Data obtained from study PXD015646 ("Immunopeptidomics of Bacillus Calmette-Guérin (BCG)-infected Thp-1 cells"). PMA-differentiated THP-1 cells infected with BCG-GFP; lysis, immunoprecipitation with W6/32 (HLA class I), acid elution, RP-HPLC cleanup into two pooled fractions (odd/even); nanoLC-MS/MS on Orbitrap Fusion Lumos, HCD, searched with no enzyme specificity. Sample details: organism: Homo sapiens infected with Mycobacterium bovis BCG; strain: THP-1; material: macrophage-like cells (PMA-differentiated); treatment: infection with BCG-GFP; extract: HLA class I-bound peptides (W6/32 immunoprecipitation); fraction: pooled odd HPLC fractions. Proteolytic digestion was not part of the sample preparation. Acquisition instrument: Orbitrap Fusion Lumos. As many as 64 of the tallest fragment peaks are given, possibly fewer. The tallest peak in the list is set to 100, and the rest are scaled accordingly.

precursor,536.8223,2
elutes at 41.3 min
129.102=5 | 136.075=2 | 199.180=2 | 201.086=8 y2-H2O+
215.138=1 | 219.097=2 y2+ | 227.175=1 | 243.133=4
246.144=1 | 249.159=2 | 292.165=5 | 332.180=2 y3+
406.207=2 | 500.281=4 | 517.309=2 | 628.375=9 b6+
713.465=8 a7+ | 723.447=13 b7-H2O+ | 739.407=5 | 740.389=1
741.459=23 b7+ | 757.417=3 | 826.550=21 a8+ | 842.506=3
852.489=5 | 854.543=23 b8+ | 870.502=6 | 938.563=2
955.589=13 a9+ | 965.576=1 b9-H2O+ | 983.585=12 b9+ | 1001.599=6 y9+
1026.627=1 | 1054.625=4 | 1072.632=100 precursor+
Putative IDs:
- ASTRVLLLEA 0.35
- RLTEKLLEA 0.30
- KERTLLIEA 0.15
- TGRLVTLLEA 0.05